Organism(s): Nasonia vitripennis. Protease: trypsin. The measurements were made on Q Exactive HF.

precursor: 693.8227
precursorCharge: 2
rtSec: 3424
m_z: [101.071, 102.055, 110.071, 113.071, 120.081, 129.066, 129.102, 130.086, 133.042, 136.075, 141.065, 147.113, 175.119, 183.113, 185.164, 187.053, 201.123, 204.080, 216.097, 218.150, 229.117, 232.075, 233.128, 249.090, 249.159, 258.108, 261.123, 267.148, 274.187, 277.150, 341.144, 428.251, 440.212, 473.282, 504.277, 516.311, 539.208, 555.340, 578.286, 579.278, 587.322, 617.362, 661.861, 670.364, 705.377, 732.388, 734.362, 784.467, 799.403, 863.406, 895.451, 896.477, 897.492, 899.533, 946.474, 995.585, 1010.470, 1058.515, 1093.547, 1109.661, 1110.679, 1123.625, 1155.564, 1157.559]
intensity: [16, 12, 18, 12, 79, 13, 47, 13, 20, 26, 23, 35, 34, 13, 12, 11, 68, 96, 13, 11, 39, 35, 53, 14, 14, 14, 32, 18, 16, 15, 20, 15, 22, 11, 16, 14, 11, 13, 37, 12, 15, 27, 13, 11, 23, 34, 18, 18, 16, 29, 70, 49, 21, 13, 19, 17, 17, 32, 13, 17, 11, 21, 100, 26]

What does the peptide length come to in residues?
Peptide length = 11 residues.

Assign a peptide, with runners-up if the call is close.
C[Carbamidomethyl]APYYDITEVR
Estimated probability: 0.99
Alternatives: none found

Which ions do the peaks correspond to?
102.055 (imm(E)) | 133.042 (a(1)) | 136.075 (imm(Y)) | 175.119 (y(1)) | 204.080 (a(2)) | 232.075 (b(2)) | 274.187 (y(2)) | 504.277 (y(4)) | 578.286 (y(9)(2+)) | 617.362 (y(5)) | 732.388 (y(6)) | 895.451 (y(7)) | 1058.515 (y(8)) | 1155.564 (y(9))

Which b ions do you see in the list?
b2.